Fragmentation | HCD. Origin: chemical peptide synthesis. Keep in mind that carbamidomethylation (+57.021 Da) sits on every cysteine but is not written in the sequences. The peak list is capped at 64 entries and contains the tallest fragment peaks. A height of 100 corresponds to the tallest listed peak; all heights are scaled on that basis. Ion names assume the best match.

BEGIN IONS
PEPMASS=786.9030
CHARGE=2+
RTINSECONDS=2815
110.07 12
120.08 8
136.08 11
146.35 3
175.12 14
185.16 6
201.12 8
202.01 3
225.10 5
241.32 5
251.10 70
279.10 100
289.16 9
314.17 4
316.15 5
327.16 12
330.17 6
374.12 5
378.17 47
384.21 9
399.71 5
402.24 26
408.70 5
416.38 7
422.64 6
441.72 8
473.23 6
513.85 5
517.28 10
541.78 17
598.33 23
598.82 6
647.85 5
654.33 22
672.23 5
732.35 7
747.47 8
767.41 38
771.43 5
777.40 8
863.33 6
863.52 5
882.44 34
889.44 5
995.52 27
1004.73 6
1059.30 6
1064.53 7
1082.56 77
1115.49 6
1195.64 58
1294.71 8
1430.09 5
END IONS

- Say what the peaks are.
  {"b2+": 279.10, "y9+": 1082.56, "a2+": 251.10, "y10+": 1195.64, "b3+": 378.17, "y6+": 767.41, "y7+": 882.44, "y8+": 995.52, "y3+": 402.24, "y10++": 598.33, "y5+": 654.33, "y9++": 541.78, "y1+": 175.12, "Imm-H": 110.07, "Imm-Y": 136.08, "y4+": 517.28, "y2+": 289.16, "y6++": 384.21, "y11+": 1294.71, "int. LS": 201.12, "y7++": 441.72, "y9-H2O+": 1064.53, "b4-H2O+": 473.23, "int. SLD": 316.15, "y11++": 647.85}

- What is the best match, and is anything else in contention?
  DYVLSLDLHDINR
Confidence: 0.99